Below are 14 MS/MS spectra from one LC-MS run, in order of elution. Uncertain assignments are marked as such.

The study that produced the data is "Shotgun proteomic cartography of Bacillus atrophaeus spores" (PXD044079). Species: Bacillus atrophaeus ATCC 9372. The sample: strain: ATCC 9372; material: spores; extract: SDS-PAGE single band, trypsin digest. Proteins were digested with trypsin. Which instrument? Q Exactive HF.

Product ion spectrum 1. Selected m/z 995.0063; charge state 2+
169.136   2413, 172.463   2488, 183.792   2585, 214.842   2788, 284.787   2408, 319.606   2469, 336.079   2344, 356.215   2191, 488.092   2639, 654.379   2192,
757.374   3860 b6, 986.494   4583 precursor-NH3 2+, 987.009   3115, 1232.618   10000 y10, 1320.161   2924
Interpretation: ENQEKKPYTDQPDIKR - uncertain, 60%; else something else - uncertain, 40%

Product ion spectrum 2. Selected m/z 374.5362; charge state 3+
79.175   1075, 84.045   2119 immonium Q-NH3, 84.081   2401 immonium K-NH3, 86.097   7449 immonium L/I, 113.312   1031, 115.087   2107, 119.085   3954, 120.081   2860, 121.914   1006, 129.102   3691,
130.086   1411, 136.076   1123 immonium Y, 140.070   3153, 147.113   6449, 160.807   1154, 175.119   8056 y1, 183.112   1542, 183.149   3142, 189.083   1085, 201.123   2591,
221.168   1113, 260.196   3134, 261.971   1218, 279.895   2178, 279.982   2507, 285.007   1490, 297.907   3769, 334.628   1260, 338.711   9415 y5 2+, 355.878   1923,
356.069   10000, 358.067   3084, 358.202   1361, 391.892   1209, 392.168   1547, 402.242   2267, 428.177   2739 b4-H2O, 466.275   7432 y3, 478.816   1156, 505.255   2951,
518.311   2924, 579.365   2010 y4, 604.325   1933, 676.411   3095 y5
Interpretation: QTTDPIYKR - probable, 95%
Molecular formula: C49H80N14O16 | Calculated mass: 1120.5877 Da | Mass error: -0.8 ppm

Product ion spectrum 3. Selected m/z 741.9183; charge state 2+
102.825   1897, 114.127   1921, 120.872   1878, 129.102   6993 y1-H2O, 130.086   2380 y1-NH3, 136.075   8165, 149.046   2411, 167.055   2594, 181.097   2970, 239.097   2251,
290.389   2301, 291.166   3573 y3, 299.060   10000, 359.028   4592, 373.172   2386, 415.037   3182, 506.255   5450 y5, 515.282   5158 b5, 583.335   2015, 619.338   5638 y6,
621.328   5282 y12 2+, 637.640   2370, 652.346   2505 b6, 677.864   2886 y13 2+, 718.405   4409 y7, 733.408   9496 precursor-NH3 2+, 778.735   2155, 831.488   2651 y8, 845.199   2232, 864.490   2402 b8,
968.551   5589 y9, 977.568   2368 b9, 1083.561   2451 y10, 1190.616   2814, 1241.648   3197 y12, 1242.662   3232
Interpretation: KLSADHLVITNGSK - secure, 99%
Molecular formula: C64H111N19O21 | Calculated mass: 1481.8202 Da | Mass error: +1.3 ppm

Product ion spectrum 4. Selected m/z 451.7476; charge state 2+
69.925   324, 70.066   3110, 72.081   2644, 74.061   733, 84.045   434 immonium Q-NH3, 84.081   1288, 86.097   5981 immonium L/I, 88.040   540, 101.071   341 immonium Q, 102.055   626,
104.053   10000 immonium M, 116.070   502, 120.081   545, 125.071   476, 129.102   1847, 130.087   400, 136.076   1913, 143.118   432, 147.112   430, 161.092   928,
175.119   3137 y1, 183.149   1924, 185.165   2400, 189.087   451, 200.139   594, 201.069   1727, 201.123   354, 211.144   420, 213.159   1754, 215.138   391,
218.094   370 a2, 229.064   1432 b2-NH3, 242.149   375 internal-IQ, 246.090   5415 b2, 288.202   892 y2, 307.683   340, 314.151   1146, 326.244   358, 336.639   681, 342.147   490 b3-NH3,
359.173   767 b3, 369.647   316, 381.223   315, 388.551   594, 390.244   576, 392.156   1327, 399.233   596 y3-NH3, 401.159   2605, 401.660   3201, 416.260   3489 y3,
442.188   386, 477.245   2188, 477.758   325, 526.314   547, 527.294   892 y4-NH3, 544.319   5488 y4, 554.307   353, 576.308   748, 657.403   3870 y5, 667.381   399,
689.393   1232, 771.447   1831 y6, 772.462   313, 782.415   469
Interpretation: MNIQQIR - secure, 99%
Molecular formula: C37H67N13O11S | Calculated mass: 901.4804 Da | Mass error: +0.3 ppm

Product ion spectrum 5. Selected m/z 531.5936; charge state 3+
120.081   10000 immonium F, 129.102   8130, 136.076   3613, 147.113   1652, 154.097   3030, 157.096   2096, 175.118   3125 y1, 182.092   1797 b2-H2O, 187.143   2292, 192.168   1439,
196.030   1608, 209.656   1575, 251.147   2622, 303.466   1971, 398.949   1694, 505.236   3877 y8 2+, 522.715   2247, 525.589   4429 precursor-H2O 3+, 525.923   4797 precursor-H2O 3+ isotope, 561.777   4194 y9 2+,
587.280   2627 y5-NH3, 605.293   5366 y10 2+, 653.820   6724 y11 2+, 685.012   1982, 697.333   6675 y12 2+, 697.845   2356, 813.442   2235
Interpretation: QASPSIFEEGERSR - probable, 90%
Molecular formula: C66H105N21O25 | Calculated mass: 1591.7590 Da | Mass error: -0.0 ppm

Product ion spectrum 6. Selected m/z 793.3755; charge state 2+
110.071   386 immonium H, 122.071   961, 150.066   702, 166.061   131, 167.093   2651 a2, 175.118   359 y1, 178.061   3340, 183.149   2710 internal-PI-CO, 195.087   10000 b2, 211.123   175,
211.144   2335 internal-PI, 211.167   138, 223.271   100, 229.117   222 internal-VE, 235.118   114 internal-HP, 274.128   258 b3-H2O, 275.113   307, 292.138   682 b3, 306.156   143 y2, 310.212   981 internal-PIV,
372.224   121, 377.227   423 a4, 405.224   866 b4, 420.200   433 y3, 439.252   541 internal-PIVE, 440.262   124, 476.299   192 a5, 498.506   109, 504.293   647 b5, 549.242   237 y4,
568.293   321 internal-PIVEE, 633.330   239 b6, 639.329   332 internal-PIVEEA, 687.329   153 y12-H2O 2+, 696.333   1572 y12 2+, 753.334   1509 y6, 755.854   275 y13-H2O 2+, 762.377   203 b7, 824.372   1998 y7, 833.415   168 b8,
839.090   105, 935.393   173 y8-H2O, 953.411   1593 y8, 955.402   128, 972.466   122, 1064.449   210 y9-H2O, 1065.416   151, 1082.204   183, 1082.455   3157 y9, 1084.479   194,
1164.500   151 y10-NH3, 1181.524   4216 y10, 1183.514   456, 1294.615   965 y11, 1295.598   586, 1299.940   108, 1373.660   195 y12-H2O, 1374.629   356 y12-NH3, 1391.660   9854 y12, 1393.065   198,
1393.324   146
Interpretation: GHPIVEEAGFENMR - secure, 99%
Molecular formula: C68H104N20O22S | Calculated mass: 1584.7355 Da | Mass error: +0.6 ppm

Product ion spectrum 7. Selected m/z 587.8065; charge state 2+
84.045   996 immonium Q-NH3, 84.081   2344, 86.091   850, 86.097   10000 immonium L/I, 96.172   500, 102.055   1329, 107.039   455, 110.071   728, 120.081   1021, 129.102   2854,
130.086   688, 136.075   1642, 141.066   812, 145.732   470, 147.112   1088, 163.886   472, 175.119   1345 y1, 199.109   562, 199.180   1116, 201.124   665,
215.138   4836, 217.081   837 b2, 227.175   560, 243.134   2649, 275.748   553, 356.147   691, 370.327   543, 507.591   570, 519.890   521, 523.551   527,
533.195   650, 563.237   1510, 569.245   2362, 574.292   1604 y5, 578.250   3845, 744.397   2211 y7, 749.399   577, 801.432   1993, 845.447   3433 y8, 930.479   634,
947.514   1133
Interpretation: TDITGLGDQVR - secure, 99%
Molecular formula: C48H83N15O19 | Calculated mass: 1173.5990 Da | Mass error: -0.4 ppm

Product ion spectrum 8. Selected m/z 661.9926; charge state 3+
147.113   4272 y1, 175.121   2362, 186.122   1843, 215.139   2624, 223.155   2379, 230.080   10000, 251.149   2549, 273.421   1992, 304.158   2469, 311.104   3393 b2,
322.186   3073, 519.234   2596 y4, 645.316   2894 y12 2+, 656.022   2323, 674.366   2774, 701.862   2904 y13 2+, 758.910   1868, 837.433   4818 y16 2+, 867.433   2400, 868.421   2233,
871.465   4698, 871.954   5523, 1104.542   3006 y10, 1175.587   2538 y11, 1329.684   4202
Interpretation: YM(ox)ASLLNAGDLTAKENEK - probable, 90%
Molecular formula: C84H138N22O31S | Calculated mass: 1982.9619 Da | Mass error: -3.0 ppm

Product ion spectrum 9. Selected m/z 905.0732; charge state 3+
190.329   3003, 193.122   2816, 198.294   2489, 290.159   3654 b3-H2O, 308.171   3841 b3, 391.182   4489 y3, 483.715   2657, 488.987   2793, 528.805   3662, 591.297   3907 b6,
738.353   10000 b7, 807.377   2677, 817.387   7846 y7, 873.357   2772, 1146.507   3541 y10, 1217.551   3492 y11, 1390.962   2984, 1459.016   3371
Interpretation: HGLPGEFPGEAM(ox)EQANNTPDTIDEK - probable, 90%
Molecular formula: C114H173N31O44S | Calculated mass: 2712.1973 Da | Mass error: +0.2 ppm

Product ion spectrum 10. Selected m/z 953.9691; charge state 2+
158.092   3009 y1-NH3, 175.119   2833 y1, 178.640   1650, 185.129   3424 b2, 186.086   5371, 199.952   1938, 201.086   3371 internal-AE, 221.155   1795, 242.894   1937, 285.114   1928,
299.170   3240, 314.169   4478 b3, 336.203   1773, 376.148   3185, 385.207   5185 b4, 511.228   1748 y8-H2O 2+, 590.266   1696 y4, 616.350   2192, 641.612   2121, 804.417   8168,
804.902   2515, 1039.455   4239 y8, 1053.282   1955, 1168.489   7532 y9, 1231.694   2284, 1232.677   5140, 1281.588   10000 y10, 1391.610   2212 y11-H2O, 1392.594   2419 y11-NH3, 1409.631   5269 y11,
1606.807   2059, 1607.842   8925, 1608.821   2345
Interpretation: LAEALQLENTSFYHDR - secure, 99%
Molecular formula: C84H127N23O28 | Calculated mass: 1905.9221 Da | Mass error: +0.8 ppm

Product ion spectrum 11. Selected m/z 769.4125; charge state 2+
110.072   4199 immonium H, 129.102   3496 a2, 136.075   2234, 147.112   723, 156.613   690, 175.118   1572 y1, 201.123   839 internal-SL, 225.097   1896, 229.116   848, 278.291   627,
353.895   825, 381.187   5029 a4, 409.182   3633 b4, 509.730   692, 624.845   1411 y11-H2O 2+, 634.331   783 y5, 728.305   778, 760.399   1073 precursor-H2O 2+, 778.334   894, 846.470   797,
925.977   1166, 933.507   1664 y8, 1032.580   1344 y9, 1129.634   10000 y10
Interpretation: GVDHPVSLVLQMSR - probable, 90%
Molecular formula: C66H112N20O20S | Calculated mass: 1536.8082 Da | Mass error: +1.4 ppm

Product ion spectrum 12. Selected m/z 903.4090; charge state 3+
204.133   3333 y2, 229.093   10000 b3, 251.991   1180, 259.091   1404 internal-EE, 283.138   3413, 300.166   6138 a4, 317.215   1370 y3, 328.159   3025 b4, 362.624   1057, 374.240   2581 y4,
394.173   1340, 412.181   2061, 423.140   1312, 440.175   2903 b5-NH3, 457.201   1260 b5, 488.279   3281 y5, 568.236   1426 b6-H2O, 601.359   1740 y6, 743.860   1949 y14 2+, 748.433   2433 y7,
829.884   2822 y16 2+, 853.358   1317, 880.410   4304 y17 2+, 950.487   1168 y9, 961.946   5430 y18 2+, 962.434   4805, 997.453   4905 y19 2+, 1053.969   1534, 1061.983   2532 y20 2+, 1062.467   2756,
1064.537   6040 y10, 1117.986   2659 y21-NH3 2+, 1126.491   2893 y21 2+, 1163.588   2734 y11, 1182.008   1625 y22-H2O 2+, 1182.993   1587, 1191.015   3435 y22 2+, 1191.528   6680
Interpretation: GGNVEEEAYTGDGEHVNSDFLNGLGK - secure, 99%
Molecular formula: C114H170N32O45 | Calculated mass: 2707.1998 Da | Mass error: +2.0 ppm

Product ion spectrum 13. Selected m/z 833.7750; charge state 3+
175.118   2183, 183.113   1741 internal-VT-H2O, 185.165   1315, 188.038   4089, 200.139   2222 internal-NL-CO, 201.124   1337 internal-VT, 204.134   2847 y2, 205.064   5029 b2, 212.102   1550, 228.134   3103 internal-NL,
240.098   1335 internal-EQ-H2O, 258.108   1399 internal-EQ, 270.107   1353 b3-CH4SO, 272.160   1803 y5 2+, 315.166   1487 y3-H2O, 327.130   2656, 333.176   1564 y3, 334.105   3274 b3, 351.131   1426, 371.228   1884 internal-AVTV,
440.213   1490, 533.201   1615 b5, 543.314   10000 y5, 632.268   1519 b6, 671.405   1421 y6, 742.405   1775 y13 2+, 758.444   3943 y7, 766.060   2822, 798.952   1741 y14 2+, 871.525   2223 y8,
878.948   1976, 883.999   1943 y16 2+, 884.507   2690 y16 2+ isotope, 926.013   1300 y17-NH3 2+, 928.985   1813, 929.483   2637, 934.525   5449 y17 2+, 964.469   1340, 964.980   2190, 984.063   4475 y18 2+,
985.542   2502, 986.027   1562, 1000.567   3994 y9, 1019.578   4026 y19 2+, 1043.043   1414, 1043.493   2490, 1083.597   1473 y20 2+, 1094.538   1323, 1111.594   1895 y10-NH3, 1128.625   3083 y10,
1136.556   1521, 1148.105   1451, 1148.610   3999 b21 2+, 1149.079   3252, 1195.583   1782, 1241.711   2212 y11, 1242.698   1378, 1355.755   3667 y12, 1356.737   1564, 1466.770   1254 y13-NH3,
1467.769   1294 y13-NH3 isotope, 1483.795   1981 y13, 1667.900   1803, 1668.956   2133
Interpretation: GM(ox)EQAVTVAIQNLQEISKPIEGK - secure, 99%
Molecular formula: C107H183N29O37S | Calculated mass: 2498.3050 Da | Mass error: -0.7 ppm

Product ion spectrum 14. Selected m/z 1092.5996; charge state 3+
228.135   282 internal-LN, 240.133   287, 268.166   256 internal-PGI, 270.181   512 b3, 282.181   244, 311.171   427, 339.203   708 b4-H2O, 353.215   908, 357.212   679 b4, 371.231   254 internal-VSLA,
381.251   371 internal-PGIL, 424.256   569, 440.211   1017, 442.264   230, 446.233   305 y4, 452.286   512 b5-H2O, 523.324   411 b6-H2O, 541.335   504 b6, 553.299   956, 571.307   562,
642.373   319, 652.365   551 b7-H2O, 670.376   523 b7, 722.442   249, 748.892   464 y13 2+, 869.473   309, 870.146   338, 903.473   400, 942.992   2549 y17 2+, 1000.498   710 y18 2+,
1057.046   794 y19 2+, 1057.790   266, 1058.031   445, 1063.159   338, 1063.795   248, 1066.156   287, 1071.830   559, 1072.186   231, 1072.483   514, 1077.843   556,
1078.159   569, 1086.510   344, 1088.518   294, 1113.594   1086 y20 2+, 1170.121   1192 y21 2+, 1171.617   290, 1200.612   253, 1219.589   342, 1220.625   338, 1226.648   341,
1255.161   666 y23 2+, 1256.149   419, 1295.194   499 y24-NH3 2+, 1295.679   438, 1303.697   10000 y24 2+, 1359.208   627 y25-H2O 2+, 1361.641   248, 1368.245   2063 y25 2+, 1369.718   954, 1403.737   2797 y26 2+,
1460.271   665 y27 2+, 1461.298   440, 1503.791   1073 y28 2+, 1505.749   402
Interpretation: GLVSLAEPGILLIDTSTVAPELNQRIEEAAR - probable, 90%
Molecular formula: C143H243N39O48 | Calculated mass: 3274.7773 Da | Mass error: -0.1 ppm